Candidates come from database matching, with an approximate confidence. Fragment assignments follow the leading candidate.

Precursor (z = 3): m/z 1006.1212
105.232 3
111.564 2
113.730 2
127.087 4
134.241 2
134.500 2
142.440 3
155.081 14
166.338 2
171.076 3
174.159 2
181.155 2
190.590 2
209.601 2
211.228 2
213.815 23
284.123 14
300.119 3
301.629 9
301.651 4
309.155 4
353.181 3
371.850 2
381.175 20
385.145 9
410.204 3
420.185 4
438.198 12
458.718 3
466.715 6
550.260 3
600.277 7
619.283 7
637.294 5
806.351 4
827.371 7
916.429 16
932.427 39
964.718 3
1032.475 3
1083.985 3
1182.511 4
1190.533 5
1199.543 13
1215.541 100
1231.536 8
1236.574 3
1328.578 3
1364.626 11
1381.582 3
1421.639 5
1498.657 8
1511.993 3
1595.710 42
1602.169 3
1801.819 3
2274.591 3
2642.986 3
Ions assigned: y10 = 916.43 | y10^2 = 458.72 | y13 = 1199.54 | y13^2 = 600.28 | y14 = 1328.58 | y16 = 1498.66 | y17 = 1595.71 | y25^2 = 1190.53 | b2 = 155.08 | b4 = 309.16 | b7 = 550.26 | b8 = 637.29 | b12 = 1032.48 | b14 = 1236.57 | b15 = 1364.63 | b16 = 1421.64 | y13-NH3 = 1182.51 | b8-H2O = 619.28 | a2 = 127.09 | internal GEP = 284.12 | internal P[Oxidation]GE = 300.12
Suggested sequence: GPPGPSGSP[Oxidation]GPQGFQGPP[Oxidation]GEPGEP[Oxidation]GASGAMGPR
Assignment confidence: 25%
Other possibilities: GPPGPSGSP[Oxidation]GPQGFQGPP[Oxidation]GEPGEPGASGAM[Oxidation]GPR (10%); something else (65%)

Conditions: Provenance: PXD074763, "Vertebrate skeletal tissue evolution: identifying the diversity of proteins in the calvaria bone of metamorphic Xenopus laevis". The material is from Xenopus laevis. The protease here was trypsin. Acquisition was done on Q Exactive HF-X. Multiply charged fragments may be listed at their singly charged m/z, since the data were charge-deconvoluted.